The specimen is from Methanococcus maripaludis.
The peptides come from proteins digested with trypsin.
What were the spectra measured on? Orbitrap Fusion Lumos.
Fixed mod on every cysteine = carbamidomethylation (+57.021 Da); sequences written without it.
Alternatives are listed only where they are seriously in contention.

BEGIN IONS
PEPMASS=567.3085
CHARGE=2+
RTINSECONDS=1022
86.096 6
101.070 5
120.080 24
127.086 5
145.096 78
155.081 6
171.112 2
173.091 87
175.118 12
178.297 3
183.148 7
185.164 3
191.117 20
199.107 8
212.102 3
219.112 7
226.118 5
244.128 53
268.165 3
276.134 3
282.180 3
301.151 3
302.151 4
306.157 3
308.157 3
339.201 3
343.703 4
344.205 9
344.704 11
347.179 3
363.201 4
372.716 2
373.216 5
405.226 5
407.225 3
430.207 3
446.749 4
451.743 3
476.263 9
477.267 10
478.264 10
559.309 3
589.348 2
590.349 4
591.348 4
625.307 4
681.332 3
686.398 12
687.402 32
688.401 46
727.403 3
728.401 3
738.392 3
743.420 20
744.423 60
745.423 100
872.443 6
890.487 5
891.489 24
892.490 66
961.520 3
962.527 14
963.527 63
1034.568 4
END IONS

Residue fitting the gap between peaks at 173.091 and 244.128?
A difference of 71.037 is observed; it matches alanine (A), residue mass 71.037.

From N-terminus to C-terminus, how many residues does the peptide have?
A total of 11 residues.

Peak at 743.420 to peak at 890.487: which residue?
The observed gap, 147.067, agrees with the residue mass of phenylalanine (F), 147.068.

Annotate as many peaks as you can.
175.118 [y1+ +R], 306.157 [y2+ +M], 405.226 [y3+ +V], 476.263 [y4+ +A], 589.348 [y5+ +I], 686.398 [y6+ +P], 343.703 [y6++], 743.420 [y7+ +G], 890.487 [y8+ +F], 961.520 [y9+ +A], 173.091 [b2+ +TA], 244.128 [b3+ +A], 155.081 [b2-H2O+], 226.118 [b3-H2O+], 430.207 [b5-H2O+], 145.096 [a2+], 268.165 [int. GPI], 276.134 [int. AFG], 282.180 [int. PIA], 302.151 [int. FGP], 339.201 [int. GPIA], 86.096 [L/I immonium], 120.080 [F immonium]

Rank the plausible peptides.
TAAFGPIAVMR
Estimated probability: 0.99